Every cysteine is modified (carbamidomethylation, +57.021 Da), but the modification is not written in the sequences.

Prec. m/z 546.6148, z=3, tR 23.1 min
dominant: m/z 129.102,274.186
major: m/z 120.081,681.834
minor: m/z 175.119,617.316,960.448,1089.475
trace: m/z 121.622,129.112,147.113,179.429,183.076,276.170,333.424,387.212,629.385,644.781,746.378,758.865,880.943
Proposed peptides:
1) FKEYIGREEPDVR [fairly confident, 90%]
Mass error: +1.0 ppm | Cleavages seen: 4 of 12 | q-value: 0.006 | Precursor neutral mass: 1636.823 Da | Order not fixed by the main ion series: F1-K2, Y4-D11
Ions assigned:
274.19	y2
681.83	y11 2+
120.08	Imm-F
175.12	y1
617.32	y10 2+
276.17	b2
129.11	Imm-R

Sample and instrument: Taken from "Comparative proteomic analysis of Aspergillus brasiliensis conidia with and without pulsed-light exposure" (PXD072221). The sample was taken from Aspergillus brasiliensis CBS 101740. The sample: strain: CBS 101740; material: conidia; treatment: pulsed light; dose: 1.24 J/cm2. The protease used was trypsin. Mass spectrometer: Q Exactive HF.